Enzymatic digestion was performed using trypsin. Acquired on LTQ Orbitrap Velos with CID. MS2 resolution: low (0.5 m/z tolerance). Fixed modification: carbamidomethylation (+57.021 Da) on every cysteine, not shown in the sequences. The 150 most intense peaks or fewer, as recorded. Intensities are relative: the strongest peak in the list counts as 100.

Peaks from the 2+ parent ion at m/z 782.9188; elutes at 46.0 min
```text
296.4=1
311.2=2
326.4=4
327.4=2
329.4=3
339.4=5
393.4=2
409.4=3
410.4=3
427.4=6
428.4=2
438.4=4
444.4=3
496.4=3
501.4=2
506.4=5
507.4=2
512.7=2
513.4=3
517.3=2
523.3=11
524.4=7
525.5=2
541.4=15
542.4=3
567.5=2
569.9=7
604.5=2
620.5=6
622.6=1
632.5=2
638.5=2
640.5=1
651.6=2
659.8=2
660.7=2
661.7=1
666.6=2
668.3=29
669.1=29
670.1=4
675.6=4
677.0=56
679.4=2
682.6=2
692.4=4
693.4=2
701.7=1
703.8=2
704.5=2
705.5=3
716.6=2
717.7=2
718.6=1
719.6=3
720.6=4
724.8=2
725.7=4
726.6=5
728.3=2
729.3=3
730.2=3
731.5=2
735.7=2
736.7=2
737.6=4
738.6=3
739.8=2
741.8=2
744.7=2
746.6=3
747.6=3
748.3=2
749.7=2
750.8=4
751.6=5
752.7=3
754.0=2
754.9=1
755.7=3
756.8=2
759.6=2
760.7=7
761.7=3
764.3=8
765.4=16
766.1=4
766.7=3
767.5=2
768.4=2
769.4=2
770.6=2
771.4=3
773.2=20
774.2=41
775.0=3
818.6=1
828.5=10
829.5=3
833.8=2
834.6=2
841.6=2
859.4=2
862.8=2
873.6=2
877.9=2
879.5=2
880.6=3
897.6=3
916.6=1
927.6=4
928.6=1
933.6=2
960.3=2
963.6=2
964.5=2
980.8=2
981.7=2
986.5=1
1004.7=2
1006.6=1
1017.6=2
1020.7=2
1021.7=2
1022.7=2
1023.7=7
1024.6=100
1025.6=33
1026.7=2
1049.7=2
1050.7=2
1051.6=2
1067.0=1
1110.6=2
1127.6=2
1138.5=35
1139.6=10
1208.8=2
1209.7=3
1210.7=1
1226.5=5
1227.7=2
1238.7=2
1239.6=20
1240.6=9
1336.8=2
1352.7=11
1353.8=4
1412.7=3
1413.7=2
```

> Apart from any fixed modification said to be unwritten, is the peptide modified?
Yes, it is modified: a heavy SILAC label on K14.

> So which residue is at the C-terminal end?
Lysine (K)

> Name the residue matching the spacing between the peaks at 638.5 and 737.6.
The observed gap, 99.1, agrees with the residue mass of valine (V), 99.1.

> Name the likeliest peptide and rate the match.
{"IVLTNPVCTEVGEK[Label:13C(6)]": "confident"}

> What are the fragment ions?
326.4 → b3
339.4 → y3
409.4 → b4-H2O
427.4 → b4
428.4 → b4 isotope
438.4 → y4
513.4 → a5
523.3 → b5-H2O
541.4 → b5
542.4 → b5 isotope
638.5 → b6
668.3 → y6
677.0 → y12²⁺
737.6 → b7
774.2 → parent-H2O²⁺
828.5 → y7
829.5 → y7 isotope
880.6 → b8-NH3
897.6 → b8
927.6 → y8
928.6 → y8 isotope
1024.6 → y9
1025.6 → y9 isotope
1138.5 → y10
1139.6 → y10 isotope
1208.8 → b11-H2O
1209.7 → b11-NH3
1210.7 → b11-NH3 isotope
1226.5 → b11
1227.7 → b11 isotope
1239.6 → y11
1240.6 → y11 isotope
1352.7 → y12
1353.8 → y12 isotope
1412.7 → b13
1413.7 → b13 isotope

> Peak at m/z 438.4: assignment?
The peak at m/z 438.4 comes from y4, that is, the last 4 residues (VGEK), charge 1+.

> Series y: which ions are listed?
y3, y4, y6, y7, y8, y9, y10, y11 and y12.

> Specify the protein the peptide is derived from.
Eukaryotic translation initiation factor 2 subunit 3B (EIF2S3B, Q2VIR3), residues 427 to 440; number of other genes with the same peptide: 1.

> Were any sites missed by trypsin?
There are none.